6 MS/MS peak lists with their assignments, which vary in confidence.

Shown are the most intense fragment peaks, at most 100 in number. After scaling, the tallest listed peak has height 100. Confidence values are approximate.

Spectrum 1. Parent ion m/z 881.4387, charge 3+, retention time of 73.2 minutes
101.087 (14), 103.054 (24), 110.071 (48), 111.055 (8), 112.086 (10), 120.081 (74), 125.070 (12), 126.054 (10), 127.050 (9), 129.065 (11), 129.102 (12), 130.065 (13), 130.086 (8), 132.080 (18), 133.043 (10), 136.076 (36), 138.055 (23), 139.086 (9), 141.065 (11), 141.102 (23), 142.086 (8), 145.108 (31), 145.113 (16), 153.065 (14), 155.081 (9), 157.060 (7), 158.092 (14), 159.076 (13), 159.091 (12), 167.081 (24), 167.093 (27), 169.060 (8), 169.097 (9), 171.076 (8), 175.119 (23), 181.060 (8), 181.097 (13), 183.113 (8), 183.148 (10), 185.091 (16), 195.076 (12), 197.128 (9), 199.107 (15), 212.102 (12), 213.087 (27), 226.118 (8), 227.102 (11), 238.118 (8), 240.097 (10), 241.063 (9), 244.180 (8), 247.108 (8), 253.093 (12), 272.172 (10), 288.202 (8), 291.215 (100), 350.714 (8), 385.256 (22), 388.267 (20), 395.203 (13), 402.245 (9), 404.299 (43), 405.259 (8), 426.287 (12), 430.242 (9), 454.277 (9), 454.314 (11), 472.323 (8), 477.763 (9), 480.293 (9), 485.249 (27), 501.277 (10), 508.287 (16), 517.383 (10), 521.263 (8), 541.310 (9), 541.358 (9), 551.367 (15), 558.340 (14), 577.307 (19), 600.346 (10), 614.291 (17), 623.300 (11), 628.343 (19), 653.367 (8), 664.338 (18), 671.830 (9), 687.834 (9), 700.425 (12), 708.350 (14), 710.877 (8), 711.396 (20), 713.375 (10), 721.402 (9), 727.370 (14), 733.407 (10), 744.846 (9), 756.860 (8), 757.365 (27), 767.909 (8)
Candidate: [+144.1021]-VVTNYNSAHDQN[+0.9840]SNLLIEYFR (prob. 40%); or [+144.1021]-VVTNYN[+0.9840]SAHDQNSNLLIEYFR (prob. 25%); or [+144.1021]-VVTNYNSAHDQ[+0.9840]NSNLLIEYFR (prob. 20%); or [+144.1021]-VVTNYNSAHDQNSN[+0.9840]LLIEYFR (prob. 10%)
The site of the modification is ambiguous.
Precursor neutral mass: 2641.294 Da
Fragment annotation for the leading candidate: 120.081 -> Imm-F, 110.071 -> Imm-H, 136.076 -> Imm-Y, 145.108 -> tag ion, 485.249 -> y3, 175.119 -> y1, 614.291 -> y4, 558.340 -> b4, 727.370 -> y5, 158.092 -> y1-NH3, 426.287 -> b3-H2O, 623.300 -> b10(2+), 112.086 -> Imm-R-NH3, 541.310 -> b4-NH3, 744.846 -> b12(2+), 721.402 -> b5, 244.180 -> b1, 756.860 -> y12(2+)

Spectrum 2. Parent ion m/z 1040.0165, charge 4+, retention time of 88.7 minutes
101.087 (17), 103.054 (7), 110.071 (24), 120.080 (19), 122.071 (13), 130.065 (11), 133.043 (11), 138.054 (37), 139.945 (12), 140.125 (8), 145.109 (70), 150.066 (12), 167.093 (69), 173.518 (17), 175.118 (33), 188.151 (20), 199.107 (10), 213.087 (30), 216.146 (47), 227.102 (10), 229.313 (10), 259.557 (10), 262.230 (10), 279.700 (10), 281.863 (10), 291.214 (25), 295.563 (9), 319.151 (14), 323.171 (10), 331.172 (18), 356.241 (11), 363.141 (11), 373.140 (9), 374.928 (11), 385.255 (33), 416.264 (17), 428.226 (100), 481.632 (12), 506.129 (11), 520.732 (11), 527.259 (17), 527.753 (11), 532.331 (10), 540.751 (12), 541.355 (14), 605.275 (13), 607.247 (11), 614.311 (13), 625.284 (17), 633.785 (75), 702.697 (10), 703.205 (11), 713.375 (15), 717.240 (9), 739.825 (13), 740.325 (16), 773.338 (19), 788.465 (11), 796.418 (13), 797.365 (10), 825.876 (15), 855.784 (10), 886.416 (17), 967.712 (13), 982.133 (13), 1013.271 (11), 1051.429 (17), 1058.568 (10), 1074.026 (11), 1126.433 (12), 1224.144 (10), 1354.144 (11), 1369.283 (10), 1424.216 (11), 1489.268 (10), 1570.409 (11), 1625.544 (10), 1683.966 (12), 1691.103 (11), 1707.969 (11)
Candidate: [+144.1021]-APDAGGC[+57.0215]LH[+57.0215]ADPDLGVLC[+57.0215]PTGC[+57.0215]QLQEALLQQERPIR (prob. 40%)
Precursor neutral mass: 4156.037 Da
Fragment annotation: 428.226 -> b3, 633.785 -> b11(2+), 145.109 -> tag ion, 216.146 -> b1, 385.255 -> y3, 175.118 -> y1, 110.071 -> Imm-H, 188.151 -> a1, 773.338 -> b7, 886.416 -> b8, 740.325 -> b13(2+) isotope, 541.355 -> y4, 739.825 -> b13(2+), 540.751 -> b9(2+), 133.043 -> Imm-C(cam)

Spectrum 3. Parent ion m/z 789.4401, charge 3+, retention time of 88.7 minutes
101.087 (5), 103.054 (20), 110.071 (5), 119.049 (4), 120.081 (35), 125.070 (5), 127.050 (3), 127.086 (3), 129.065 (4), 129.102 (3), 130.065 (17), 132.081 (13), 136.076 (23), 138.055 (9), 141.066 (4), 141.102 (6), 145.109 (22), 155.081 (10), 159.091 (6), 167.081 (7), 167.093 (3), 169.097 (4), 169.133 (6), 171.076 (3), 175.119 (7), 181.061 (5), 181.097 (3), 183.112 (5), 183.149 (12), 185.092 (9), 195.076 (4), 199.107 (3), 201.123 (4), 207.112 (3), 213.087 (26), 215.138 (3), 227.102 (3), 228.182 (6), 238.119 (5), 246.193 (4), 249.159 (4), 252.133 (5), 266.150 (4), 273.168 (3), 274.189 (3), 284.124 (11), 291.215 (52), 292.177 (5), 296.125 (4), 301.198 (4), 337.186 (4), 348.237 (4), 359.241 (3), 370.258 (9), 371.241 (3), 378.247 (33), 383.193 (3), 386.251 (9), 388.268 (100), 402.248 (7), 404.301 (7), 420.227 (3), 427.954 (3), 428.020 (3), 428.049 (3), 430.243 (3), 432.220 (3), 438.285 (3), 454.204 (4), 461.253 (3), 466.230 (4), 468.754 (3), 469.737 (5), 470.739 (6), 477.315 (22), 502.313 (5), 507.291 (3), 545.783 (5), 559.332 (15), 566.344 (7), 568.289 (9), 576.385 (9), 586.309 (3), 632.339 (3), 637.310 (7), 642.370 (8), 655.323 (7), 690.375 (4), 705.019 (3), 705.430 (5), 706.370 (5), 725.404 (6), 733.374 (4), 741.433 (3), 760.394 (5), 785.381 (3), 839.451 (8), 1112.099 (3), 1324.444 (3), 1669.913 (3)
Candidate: [+144.1021]-QLPGGQNPVSYVYLEVVSK[+144.1021] at M+1 (prob. 99%)
Modified residues: an iTRAQ 4-plex tag on the N-terminus and an iTRAQ 4-plex tag on K19; Elemental formula: C103[13C]6H173N25[15N]2O31; Precursor neutral mass: 2365.298 Da (M+1 peak)
Fragment annotation: 291.215 -> y1, 378.247 -> y2, 136.076 -> Imm-Y, 477.315 -> y3, 145.109 -> tag ion, 576.385 -> y4, 386.251 -> b2, 839.451 -> b7, 725.404 -> b6, 705.430 -> y5, 454.204 -> int(PGGQN), 274.189 -> y1-NH3, 273.168 -> b1

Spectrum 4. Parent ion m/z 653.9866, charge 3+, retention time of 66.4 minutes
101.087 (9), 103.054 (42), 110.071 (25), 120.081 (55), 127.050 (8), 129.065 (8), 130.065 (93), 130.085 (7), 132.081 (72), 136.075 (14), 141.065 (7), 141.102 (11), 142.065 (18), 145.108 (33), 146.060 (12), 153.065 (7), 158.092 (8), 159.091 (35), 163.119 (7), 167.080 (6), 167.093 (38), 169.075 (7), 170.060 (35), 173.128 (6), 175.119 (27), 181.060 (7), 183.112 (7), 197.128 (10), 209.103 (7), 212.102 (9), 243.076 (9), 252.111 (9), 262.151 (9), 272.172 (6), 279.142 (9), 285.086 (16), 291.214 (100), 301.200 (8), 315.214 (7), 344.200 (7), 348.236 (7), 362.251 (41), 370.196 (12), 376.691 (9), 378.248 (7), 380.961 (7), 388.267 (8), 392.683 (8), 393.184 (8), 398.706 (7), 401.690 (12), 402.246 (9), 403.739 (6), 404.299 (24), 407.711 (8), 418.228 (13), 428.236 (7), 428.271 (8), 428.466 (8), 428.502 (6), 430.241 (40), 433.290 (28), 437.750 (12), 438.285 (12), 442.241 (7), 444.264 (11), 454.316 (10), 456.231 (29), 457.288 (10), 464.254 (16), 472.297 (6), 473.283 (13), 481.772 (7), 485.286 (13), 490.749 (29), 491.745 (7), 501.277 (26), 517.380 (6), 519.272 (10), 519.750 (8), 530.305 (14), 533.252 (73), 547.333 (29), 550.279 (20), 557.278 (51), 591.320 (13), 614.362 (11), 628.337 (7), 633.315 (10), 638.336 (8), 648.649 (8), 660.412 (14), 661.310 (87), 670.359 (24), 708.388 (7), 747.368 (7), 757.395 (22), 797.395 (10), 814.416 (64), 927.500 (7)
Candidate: [+144.1021]-IC[+57.0215]DQWDALGSLTH[+57.0215]SR (prob. 90%)
Modified residues: an iTRAQ 4-plex tag on the N-terminus, carbamidomethylation on C2 and carbamidomethylation on H13; Elemental formula: C80[13C]3H130N25[15N]O27S; Error: -0.5 ppm; Precursor neutral mass: 1958.938 Da
Fragment annotation: 661.310 -> b4, 533.252 -> b3, 814.416 -> y7, 557.278 -> y4, 159.091 -> Imm-W, 145.108 -> tag ion, 456.231 -> y3, 175.119 -> y1, 110.071 -> Imm-H, 670.359 -> y5, 757.395 -> y6, 464.254 -> y8(2+), 418.228 -> b2, 370.196 -> y6-H2O(2+), 633.315 -> a4, 797.395 -> y7-NH3, 279.142 -> y4(2+), 262.151 -> y2, 407.711 -> y7(2+), 158.092 -> y1-NH3, 927.500 -> y8, 398.706 -> y7-H2O(2+)

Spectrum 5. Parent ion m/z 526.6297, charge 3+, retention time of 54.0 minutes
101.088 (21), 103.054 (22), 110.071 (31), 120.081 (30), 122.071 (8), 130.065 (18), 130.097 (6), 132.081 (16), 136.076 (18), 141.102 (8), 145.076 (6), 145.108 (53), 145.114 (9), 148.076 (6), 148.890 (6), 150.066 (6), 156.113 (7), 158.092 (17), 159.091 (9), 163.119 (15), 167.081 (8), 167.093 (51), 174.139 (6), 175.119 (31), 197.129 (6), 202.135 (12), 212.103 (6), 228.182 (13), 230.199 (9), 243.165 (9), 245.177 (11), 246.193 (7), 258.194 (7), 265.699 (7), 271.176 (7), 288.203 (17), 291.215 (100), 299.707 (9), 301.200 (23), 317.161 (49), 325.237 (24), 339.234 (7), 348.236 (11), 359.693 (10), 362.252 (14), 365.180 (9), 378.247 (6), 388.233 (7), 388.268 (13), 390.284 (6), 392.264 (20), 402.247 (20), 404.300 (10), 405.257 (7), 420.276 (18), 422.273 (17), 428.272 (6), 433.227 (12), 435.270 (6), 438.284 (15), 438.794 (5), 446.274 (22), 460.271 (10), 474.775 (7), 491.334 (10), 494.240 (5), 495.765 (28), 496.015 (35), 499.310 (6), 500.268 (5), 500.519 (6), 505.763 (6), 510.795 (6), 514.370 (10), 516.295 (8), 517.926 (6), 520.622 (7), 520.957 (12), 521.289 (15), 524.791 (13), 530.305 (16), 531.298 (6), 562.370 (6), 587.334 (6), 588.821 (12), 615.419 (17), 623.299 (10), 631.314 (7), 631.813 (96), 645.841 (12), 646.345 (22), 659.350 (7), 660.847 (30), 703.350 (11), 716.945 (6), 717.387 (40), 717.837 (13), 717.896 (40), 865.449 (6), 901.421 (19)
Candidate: [+144.1021]-IK[+144.1021]FE[-18.0106]MEQNLR (prob. 85%)
Modified residues: an iTRAQ 4-plex tag on the N-terminus, an iTRAQ 4-plex tag on K2 and dehydration on E4; Elemental formula: C65[13C]6H116N18[15N]2O18S; Error: +2.1 ppm; Precursor neutral mass: 1576.867 Da
Fragment annotation: 145.108 -> tag ion, 175.119 -> y1, 120.081 -> Imm-F, 660.847 -> y9(2+), 402.247 -> y3, 901.421 -> y7, 288.203 -> y2, 158.092 -> y1-NH3, 530.305 -> y4, 521.289 -> parent-NH3(3+) isotope, 524.791 -> b6(2+), 588.821 -> b7(2+), 520.957 -> parent-NH3(3+), 645.841 -> b8(2+), 460.271 -> b5(2+), 230.199 -> a1, 520.622 -> parent-H2O(3+), 339.234 -> b3(2+), 258.194 -> b1, 265.699 -> b2(2+), 659.350 -> y5, 271.176 -> y2-NH3

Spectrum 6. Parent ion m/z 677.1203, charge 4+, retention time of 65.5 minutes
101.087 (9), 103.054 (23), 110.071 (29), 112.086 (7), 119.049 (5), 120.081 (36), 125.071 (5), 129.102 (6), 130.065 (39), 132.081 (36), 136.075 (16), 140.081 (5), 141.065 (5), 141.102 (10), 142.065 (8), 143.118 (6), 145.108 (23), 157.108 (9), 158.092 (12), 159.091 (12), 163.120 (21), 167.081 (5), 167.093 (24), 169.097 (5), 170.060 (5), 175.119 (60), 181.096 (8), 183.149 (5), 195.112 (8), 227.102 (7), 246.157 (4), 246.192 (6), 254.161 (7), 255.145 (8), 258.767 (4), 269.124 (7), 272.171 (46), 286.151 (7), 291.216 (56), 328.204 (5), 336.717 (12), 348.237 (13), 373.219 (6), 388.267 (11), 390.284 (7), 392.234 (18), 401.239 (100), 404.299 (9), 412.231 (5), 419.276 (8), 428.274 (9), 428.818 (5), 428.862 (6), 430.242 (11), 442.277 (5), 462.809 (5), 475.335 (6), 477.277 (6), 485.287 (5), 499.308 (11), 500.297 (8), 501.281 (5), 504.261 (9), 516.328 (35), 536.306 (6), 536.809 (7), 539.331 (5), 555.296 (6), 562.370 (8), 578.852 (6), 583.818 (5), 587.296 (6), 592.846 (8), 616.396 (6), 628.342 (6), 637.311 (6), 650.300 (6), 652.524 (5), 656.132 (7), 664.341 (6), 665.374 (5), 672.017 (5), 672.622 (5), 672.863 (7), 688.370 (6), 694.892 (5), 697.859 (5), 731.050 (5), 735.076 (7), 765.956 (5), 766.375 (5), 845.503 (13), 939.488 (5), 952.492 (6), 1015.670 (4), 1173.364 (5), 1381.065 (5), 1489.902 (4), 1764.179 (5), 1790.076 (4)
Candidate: [+144.1021]-VEMTLEILNEK[+144.1021]EADERPAGK[+144.1021] at M+1 (prob. 90%)
Modified residues: an iTRAQ 4-plex tag on the N-terminus, an iTRAQ 4-plex tag on K11 and an iTRAQ 4-plex tag on K20; Elemental formula: C108[13C]9H198N29[15N]3O38S; Precursor neutral mass: 2704.452 Da (M+1 peak)
Fragment annotation: 401.239 -> y6(2+), 291.216 -> y1, 516.328 -> y4, 145.108 -> tag ion, 392.234 -> y6-H2O(2+), 348.237 -> y2, 336.717 -> y5(2+), 504.261 -> b3, 419.276 -> y3, 112.086 -> Imm-R-NH3, 587.296 -> b4-H2O, 952.492 -> b14(2+), 373.219 -> b2, 328.204 -> y5-NH3(2+), 694.892 -> y10(2+), 583.818 -> y18(4+)

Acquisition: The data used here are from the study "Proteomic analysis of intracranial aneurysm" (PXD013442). Sample origin: Homo sapiens. The study examines the proteomic basis of intracranial aneurysm formation, rupture and subsequent cerebral vasospasm. Pooled brain vessel tissue and serum from three patient subgroups with intracranial aneurysm and a control group without cerebrovascular disorder were compared by iTRAQ labelling, with each run holding all four groups. Experimental condition: material: brain vessel tissue; groups in itraq mix: control and three intracranial aneurysm subgroups (pooled). The protease used was trypsin. Instrument: LTQ Orbitrap; fragmentation: HCD.